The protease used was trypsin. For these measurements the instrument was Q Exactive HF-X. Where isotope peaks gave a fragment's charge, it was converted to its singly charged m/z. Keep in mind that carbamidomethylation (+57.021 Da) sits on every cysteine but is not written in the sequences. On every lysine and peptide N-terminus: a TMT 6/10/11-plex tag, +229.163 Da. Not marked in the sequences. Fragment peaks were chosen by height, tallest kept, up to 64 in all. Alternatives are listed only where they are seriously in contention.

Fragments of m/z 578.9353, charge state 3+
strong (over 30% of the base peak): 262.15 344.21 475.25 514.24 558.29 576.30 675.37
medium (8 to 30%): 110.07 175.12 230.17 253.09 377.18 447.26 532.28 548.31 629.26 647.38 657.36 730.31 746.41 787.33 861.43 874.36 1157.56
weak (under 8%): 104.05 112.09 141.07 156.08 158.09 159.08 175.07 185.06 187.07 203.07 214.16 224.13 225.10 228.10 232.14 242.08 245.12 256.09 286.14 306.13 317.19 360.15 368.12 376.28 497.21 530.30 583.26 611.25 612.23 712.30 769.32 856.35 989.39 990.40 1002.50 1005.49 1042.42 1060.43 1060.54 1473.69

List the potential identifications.
NMTVADSGTN(deam)HDSR, secure

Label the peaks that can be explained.
262.15 y_2, 514.24 y_4, 576.30 b_3, 558.29 b_3-H2O, 675.37 b_4, 475.25 b_2, 344.21 b_1, 629.26 y_5, 861.43 b_6, 377.18 y_3, 175.12 y_1, 110.07 H immonium, 657.36 b_4-H2O, 230.17 tag ion, 874.36 y_8, 548.31 a_3, 746.41 b_5, 787.33 y_7, 730.31 y_6, 447.26 a_2, 253.09 int. N(deam)H, 647.38 a_4, 712.30 y_6-H2O, 104.05 M immonium, 187.07 int. AD, 856.35 y_8-H2O, 158.09 y_1-NH3, 159.08 int. GT, 306.13 y_5-H2O++, 1060.43 y_10, 225.10 int. N(deam)H-CO, 368.12 int. N(deam)HD, 990.40 y_9 isotope, 185.06 int. DS-H2O, 989.39 y_9, 112.09 R-NH3 immonium, 141.07 int. GT-H2O, 611.25 y_5-H2O, 612.23 y_5-NH3, 1005.49 b_8, 1042.42 y_10-H2O, 245.12 y_2-NH3, 175.07 int. DS-CO, 497.21 y_4-NH3, 203.07 int. DS, 360.15 y_3-NH3, 769.32 y_7-H2O, 286.14 int. VAD

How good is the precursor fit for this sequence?
m/z (calc) = 578.9353; error = -0.1 ppm.